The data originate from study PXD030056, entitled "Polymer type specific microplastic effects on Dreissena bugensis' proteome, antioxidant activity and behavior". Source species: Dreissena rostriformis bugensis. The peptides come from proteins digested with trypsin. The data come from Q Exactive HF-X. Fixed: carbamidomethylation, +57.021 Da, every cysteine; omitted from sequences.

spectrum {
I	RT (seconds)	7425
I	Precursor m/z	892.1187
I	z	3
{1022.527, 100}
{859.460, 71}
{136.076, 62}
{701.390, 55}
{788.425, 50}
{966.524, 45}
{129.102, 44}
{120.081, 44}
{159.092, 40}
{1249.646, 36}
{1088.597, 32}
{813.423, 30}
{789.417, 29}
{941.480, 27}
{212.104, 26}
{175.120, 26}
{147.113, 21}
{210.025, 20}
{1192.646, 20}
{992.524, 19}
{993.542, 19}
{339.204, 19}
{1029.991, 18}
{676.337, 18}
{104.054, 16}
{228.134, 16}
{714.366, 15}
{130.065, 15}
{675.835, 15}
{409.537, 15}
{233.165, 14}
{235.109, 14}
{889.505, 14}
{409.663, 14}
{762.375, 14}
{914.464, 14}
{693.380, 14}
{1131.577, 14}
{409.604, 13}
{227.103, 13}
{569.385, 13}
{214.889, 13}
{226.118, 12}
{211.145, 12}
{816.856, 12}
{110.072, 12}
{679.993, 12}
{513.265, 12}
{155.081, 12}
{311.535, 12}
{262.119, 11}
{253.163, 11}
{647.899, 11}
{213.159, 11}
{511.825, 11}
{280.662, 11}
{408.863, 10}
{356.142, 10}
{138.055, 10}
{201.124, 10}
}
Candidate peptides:
#1 KYQFFVQPNWSGGIYASPTLAGSR	highly likely
Modifications: none; Calculated monoisotopic mass: 2673.3340 Da; Mass error: +0.1 ppm; Intensity explained: 48%; Bond coverage: 10 of 23; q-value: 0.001; Protein match: sphinganine-1-phosphate aldolase (DPMN_034766, A0A9D4RK11); Location: 371-394; Stretches of unproven order: K1-F5, P8-S11, G13-I14, P18-S23
Peak assignments:
1022.527 → y10
859.460 → y9
136.076 → imm. Y
701.390 → y7
788.425 → y8
120.081 → imm. F
159.092 → imm. W
1249.646 → y13
813.423 → b6
941.480 → b7
212.104 → PN internal
175.120 → y1
1192.646 → y12
228.134 → VQ internal
714.366 → b5
235.109 → YA internal
226.118 → QP internal